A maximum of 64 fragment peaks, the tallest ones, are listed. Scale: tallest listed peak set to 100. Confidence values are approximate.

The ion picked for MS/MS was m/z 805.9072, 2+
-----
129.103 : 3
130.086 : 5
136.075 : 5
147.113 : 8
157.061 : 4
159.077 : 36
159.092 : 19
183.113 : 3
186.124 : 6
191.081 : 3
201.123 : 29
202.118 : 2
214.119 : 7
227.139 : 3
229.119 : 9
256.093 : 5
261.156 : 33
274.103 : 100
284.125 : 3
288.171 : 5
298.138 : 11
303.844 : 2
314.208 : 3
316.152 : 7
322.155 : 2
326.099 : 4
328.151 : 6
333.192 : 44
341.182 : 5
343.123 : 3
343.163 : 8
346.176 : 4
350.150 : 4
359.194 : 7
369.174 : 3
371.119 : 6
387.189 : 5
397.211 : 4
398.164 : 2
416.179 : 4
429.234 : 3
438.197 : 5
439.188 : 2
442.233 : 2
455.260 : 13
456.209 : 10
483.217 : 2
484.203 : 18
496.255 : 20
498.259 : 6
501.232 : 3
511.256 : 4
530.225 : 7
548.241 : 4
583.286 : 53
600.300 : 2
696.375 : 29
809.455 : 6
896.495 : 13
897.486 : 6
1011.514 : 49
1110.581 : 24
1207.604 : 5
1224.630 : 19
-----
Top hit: SADLNVDSIISYWK - 0.99
Precursor mass error: +0.7 ppm | Explained intensity: 80% | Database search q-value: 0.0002 | Protein's organism: Mus musculus
Ions assigned:
-----
129.103 : 3 (y1-H2O)
130.086 : 5 (y1-NH3)
136.075 : 5 (imm(Y))
147.113 : 8 (y1)
157.061 : 4 (?)
159.077 : 36 (b2)
159.092 : 19 (imm(W))
183.113 : 3 (SI-H2O internal)
186.124 : 6 (NV-CO internal)
191.081 : 3 (?)
201.123 : 29 (SI internal)
202.118 : 2 (?)
214.119 : 7 (NV internal)
227.139 : 3 (?)
229.119 : 9 (DL internal)
256.093 : 5 (b3-H2O)
261.156 : 33 (?)
274.103 : 100 (b3)
284.125 : 3 (?)
288.171 : 5 (?)
298.138 : 11 (DSI-H2O internal)
303.844 : 2 (?)
314.208 : 3 (SII internal)
316.152 : 7 (DSI internal)
322.155 : 2 (YW-CO internal)
326.099 : 4 (?)
328.151 : 6 (?)
333.192 : 44 (y2)
341.182 : 5 (?)
343.123 : 3 (?)
343.163 : 8 (DLN internal)
346.176 : 4 (?)
350.150 : 4 (YW internal)
359.194 : 7 (a4)
369.174 : 3 (b4-H2O)
371.119 : 6 (?)
387.189 : 5 (b4)
397.211 : 4 (?)
398.164 : 2 (?)
416.179 : 4 (NVDS internal)
429.234 : 3 (DSII internal)
438.197 : 5 (?)
439.188 : 2 (?)
442.233 : 2 (DLNV internal)
455.260 : 13 (?)
456.209 : 10 (?)
483.217 : 2 (b5-H2O)
484.203 : 18 (b5-NH3)
496.255 : 20 (y3)
498.259 : 6 (?)
501.232 : 3 (b5)
511.256 : 4 (?)
530.225 : 7 (?)
548.241 : 4 (?)
583.286 : 53 (y4)
600.300 : 2 (b6)
696.375 : 29 (y5)
809.455 : 6 (y6)
896.495 : 13 (y7)
897.486 : 6 (?)
1011.514 : 49 (y8)
1110.581 : 24 (y9)
1207.604 : 5 (y10-NH3)
1224.630 : 19 (y10)
-----

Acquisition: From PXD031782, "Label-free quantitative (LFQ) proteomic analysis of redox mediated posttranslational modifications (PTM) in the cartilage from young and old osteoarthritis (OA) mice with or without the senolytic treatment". In terms of species, the sample is from Mus musculus. Cartilage digested with hyaluronidase and collagenase, sequential 1 M NaCl then guanidine HCl extraction, SDS-PAGE and trypsin digestion; label-free LC-MS/MS on Q Exactive HF with open search for oxidative PTMs. The digesting enzyme was trypsin. Measured on Q Exactive HF.